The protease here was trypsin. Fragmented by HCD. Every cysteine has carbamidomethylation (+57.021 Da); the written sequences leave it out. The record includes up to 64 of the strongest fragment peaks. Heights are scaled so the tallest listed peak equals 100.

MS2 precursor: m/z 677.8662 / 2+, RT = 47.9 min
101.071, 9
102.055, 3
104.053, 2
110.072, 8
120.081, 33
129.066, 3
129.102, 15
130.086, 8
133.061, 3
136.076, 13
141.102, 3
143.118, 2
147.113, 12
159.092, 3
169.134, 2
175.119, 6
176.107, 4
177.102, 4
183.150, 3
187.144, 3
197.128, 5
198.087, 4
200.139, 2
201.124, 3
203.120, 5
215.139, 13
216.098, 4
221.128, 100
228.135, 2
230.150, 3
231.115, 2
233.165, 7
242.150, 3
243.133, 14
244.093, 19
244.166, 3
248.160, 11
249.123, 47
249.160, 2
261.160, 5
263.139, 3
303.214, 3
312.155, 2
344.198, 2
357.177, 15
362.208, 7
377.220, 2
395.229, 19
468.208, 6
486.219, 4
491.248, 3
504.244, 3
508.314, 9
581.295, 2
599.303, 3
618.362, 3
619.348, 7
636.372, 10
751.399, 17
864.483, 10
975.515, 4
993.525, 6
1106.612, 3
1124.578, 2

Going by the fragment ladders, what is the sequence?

Precursor at m/z 677.8662 and 2+, hence neutral mass 1353.718 Da.

y-ion series, C-terminus onward, starting at 19.018 (water plus a proton):
y1 147.113: +128.095 = K
y2 248.160: +101.047 = T
y3 395.229: +147.069 = F
y4 508.314: +113.085 = L/I
y5 636.372: +128.058 = Q
y6 751.399: +115.027 = maybe D
y7 864.483: +113.084 = L/I
y8 993.525: +129.042 = E
y9 1106.612: +113.087 = L/I
Delta mass, final y ion to intact peptide (MH+): 248.11 = a gap, perhaps F + T

b series, reading in from the N-terminus, initial value a proton (1.007):
b2 249.123: +248.116 = a gap, perhaps F + T
b3 362.208: +113.085 = L/I
b4 491.248: +129.040 = E

These steps get as far as (248.116 Da)LEL(115.027 Da)QLFTK, leaving the gaps open. L is written for L/I.

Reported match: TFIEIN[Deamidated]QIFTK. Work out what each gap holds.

The gap of 248.116 is TF, calculated 248.116.
The gap of 115.027 is N[Deamidated], calculated 115.027.
Its calculated mass is 1353.718 Da, and the precursor gives 1353.718.

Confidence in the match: very strong
Peak labels:
101.071,imm Q
102.055,imm E
120.081,imm F
129.102,y1-H2O
130.086,y1-NH3
147.113,y1
215.139,internal-IE-CO
216.098,internal-N[Deamidated]Q-CO
221.128,a2
230.150,y2-H2O
231.115,b2-H2O
233.165,internal-FI-CO
242.150,internal-QI
243.133,internal-IE
244.093,internal-N[Deamidated]Q
248.160,y2
249.123,b2
261.160,internal-FI
344.198,b3-H2O
357.177,internal-IN[Deamidated]Q
362.208,b3
377.220,y3-H2O
395.229,y3
486.219,internal-EIN[Deamidated]Q
491.248,b4
504.244,internal-N[Deamidated]QIF
508.314,y4
618.362,y5-H2O
619.348,y5-NH3
636.372,y5
751.399,y6
864.483,y7
975.515,y8-H2O
993.525,y8
1106.612,y9